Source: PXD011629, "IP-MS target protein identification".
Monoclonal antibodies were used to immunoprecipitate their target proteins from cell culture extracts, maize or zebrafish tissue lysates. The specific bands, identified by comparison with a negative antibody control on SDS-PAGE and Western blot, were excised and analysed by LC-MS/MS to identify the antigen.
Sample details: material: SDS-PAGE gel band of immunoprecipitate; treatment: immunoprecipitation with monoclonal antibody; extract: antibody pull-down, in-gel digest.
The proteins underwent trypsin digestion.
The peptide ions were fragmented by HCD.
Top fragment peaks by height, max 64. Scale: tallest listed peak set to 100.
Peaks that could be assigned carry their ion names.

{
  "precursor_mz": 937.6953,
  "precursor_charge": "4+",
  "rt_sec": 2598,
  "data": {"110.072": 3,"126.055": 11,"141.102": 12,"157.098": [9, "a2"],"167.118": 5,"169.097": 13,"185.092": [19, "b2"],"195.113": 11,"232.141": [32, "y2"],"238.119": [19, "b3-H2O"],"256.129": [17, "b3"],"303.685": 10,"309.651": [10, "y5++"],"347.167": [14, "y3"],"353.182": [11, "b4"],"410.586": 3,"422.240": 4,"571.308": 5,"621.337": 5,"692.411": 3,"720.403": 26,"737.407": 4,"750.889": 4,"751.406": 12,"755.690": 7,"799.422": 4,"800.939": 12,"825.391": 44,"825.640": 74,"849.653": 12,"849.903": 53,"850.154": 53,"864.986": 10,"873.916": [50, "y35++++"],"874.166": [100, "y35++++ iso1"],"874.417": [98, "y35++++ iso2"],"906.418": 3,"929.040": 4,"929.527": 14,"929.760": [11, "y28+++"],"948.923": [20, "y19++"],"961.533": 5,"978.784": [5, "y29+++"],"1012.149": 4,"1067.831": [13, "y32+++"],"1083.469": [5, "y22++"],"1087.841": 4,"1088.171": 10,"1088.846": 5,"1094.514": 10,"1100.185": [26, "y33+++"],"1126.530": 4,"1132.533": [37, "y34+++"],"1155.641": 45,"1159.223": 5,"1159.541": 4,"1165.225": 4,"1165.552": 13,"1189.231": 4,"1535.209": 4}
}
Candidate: SPAPPPPAVFPAARPEPGDGLSSPAGGSYETGDRDDGR
Estimated confidence: fairly confident, 90%
Also possible: none
Chemical formula: C161H243N47O57
Precursor mass error: -1.1 ppm
Intensity explained: 48%
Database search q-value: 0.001
From protein: Myocyte-specific enhancer factor 2D (MEF2D, Q14814)
Organism: Homo sapiens